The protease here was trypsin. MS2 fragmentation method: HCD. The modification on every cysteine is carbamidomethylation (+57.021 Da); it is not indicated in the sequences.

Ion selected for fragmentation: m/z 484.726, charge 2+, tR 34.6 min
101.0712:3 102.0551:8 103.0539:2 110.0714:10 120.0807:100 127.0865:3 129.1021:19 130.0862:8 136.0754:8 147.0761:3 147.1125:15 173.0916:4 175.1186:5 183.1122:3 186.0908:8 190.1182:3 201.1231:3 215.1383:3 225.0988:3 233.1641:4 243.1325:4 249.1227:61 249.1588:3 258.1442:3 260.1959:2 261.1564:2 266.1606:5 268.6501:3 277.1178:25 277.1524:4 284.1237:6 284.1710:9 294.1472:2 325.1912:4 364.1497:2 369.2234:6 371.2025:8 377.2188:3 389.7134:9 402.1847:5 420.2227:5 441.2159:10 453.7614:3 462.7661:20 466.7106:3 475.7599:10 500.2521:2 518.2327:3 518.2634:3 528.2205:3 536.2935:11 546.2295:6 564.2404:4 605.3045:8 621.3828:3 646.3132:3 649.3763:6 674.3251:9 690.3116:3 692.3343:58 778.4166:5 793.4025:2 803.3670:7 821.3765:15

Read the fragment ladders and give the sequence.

The precursor ion (m/z 484.726, charge 2+) has a neutral mass of 967.437 Da.

Series: y; read from: C-terminus; start: water plus a proton (19.018):
y1 147.1125: +128.0947 = K
y2 284.1710: +137.0585 = H
y3 371.2025: +87.0315 = S
y5 605.3045: +234.1020 = a gap (could be A + Y, or F + S, or H + P, in either order)
y6 692.3343: +87.0298 = S
y7 821.3765: +129.0422 = E
Remaining mass between the last y ion and MH+: 147.07 = F

With a proton (1.007) as the starting point, the b ladder from the N-terminus reads:
b2 277.1178: +276.1105 = a gap (could be E + F, in either order)
b3 364.1497: +87.0319 = S

These steps get as far as FES[gap 234.1020]SHK, leaving the gaps open.

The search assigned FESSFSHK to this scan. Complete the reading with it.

234.1020 Da is SF, whose residues add up to 234.100.
Its calculated mass is 967.440 Da, and the precursor gives 967.437.

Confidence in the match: 0.99
Fragment annotation: Imm-E at 102.0551; Imm-H at 110.0714; Imm-F at 120.0807; y1-H2O at 129.1021; y1-NH3 at 130.0862; y1 at 147.1125; int SH at 225.0988; a2 at 249.1227; y2-H2O at 266.1606; b2 at 277.1178; y2 at 284.1710; y5-H2O++ at 294.1472; b3 at 364.1497; y3 at 371.2025; y7-H2O++ at 402.1847; y5 at 605.3045; y6-H2O at 674.3251; y6 at 692.3343; y7-H2O at 803.3670; y7 at 821.3765